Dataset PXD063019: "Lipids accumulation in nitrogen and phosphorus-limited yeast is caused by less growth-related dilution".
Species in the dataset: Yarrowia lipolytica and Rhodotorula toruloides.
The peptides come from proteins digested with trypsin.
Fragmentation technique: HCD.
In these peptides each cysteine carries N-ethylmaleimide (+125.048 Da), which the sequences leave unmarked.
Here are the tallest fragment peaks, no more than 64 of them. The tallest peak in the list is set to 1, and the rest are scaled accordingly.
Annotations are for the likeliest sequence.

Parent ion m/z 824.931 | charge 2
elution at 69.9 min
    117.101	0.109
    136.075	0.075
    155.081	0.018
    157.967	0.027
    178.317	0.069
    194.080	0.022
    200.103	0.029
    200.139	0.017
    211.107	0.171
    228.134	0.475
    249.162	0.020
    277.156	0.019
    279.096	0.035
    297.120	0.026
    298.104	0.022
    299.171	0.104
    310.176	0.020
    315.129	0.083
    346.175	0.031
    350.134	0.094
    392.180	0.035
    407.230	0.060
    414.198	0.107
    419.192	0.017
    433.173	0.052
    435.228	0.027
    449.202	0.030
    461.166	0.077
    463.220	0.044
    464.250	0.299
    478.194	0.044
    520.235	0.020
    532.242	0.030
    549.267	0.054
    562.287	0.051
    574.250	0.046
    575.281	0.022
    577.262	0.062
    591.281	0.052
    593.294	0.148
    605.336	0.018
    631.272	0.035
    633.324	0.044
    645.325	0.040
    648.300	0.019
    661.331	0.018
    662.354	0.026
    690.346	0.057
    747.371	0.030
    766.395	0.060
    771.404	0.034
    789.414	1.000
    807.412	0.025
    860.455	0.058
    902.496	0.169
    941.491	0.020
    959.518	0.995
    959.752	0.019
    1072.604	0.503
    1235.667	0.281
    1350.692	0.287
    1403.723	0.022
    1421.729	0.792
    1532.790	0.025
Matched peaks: y2 at 310.176, y3 at 407.230, y4 at 464.250, y5 at 593.294, y7 at 789.414, y8 at 902.496, y9 at 959.518, y10 at 1072.604, y11 at 1235.667, y12 at 1350.692, y13 at 1421.729, b2 at 228.134, b3 at 299.171, b4 at 414.198, b5 at 577.262, b6 at 690.346, b7 at 747.371, b8 at 860.455, y5-18 at 575.281, y7-18 at 771.404, y13-18 at 1403.723, y14-18(2+) at 766.395, b2-17 at 211.107, a2 at 200.139, a5 at 549.267, a6 at 662.354, GP internal at 155.081, QA internal at 200.103, YL-28 internal at 249.162, YL internal at 277.156, DY internal at 279.096, QAD internal at 315.129, ADY internal at 350.134, DYL internal at 392.180, DYLG internal at 449.202, ADYL internal at 463.220, QADY internal at 478.194, immonium Y at 136.075
Peptide: VQADYLGLPVEGPYK - 99%
Theoretical neutral mass: 1647.8508 Da
Bonds covered: 11 of 14
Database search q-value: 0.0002
Measured neutral mass: 1647.847 Da
Residues the ladder does not order: V1-Q2, P9-V10, Y14-K15